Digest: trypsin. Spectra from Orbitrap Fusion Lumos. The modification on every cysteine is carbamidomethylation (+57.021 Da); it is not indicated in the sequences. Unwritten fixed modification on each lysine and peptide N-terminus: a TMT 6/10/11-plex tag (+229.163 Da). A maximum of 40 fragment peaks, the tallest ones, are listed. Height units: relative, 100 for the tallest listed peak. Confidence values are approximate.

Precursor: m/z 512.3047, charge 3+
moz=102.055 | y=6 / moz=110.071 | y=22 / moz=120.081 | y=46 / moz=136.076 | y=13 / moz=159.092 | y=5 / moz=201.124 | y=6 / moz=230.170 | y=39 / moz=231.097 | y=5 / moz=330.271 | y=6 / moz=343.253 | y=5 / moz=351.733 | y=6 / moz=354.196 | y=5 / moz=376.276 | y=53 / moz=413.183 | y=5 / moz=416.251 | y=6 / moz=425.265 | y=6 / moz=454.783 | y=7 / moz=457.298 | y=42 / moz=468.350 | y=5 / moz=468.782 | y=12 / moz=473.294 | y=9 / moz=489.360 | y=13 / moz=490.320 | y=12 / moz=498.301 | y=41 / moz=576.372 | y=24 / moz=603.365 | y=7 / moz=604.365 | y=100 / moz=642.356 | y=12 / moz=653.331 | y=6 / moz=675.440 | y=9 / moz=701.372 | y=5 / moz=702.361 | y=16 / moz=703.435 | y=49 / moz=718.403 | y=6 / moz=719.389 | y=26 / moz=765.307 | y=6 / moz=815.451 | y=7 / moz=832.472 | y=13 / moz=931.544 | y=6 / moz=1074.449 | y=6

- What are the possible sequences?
    INFVIDNNK [0.99]

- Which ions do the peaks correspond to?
  120.081  imm F
230.170  intact tag
343.253  b1
376.276  y1
457.298  b2
473.294  y2-NH3
490.320  y2
576.372  a3
604.365  b3
675.440  a4
701.372  y4-H2O
702.361  y4-NH3
703.435  b4
719.389  y4
815.451  y5-NH3
832.472  y5
931.544  b6

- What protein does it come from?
  Cold shock domain containing E1 (CSDE1, A0ABI7YGP8), residues 173 to 181.

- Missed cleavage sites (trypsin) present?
  None.

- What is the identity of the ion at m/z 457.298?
  Peak at m/z 457.298, assigned b2: the first 2 residues (IN), charge 1+.

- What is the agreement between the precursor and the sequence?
  The calculated value is m/z 512.3046, and the resulting error is +0.1 ppm.